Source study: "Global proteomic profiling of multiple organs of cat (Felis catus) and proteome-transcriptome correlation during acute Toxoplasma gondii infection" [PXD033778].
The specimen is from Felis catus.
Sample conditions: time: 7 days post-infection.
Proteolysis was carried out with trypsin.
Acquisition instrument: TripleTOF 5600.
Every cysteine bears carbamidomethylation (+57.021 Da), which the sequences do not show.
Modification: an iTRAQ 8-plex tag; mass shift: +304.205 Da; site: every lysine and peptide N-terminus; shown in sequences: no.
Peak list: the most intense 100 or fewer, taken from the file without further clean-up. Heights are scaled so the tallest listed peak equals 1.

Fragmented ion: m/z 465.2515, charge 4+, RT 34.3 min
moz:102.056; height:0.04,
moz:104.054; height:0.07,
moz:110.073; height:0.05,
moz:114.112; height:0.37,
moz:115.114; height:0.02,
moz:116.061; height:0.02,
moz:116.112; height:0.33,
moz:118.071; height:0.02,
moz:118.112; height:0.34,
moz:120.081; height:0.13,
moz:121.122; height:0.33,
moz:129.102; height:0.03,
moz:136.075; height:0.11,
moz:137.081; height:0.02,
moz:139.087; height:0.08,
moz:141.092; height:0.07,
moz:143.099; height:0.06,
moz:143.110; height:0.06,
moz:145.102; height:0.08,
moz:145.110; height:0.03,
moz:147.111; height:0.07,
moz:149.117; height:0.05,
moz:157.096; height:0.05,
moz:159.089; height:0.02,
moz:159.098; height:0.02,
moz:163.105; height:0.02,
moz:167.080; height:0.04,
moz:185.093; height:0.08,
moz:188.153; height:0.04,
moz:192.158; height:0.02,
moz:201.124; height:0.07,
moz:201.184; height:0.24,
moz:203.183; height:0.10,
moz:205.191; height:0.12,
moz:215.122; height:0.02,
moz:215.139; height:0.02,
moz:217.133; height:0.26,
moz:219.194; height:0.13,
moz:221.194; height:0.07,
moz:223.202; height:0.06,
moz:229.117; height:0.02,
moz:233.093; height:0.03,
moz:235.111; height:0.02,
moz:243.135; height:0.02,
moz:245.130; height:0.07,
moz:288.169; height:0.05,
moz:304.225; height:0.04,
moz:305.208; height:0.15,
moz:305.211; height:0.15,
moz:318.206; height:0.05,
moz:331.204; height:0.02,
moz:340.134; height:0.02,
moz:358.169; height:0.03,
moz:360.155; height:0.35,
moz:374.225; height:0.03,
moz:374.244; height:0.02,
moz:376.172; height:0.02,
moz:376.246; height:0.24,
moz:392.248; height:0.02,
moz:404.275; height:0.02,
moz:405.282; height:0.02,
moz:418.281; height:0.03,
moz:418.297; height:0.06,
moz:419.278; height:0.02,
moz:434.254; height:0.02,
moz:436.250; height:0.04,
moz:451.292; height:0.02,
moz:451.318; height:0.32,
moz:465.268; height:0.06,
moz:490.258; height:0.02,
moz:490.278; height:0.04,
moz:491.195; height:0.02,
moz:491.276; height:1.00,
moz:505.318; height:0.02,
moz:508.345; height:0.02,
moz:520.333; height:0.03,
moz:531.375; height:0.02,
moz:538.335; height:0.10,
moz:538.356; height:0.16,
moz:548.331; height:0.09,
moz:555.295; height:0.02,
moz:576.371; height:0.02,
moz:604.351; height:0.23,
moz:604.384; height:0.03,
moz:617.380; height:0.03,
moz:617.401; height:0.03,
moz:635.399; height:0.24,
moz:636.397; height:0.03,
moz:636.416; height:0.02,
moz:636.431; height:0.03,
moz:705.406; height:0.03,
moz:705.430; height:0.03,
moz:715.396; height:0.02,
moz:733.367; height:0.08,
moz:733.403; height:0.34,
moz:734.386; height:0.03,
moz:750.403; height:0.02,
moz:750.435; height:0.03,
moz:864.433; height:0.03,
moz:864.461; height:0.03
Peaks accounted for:
451.318  y(1)
538.356  y(2)
635.399  y(3)
318.206  y(3)++
750.435  y(4)
376.246  b(1)
491.276  b(2)
604.351  b(3)
733.403  b(4)
864.433  b(5)
520.333  y(2)-H2O
617.401  y(3)-H2O
733.367  y(10)-NH3++
715.396  b(4)-H2O
576.371  a(3)
705.406  a(4)
157.096  internal PS-CO
167.080  internal PS-H2O
185.093  internal PS
201.124  internal DI-CO
215.139  internal IE-CO
217.133  internal PF-CO
229.117  internal DI
243.135  internal IE
245.130  internal PF
360.155  internal PFD
491.195  internal MPFD
102.056  imm. E
104.054  imm. M
305.211  whole tag
114.112  reporter
115.114  reporter
116.112  reporter
118.112  reporter
121.122  reporter
636.397  y(3) isotope
Matches:
  ADIEMPFDPSK (0.99)
Modified residues: only the fixed ones
Theoretical neutral mass: 1856.9804 Da
Mass error: -1.9 ppm
Bond coverage: 9 of 10
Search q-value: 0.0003
Organism: Felis catus
Residues whose order the peaks leave open: P6-F7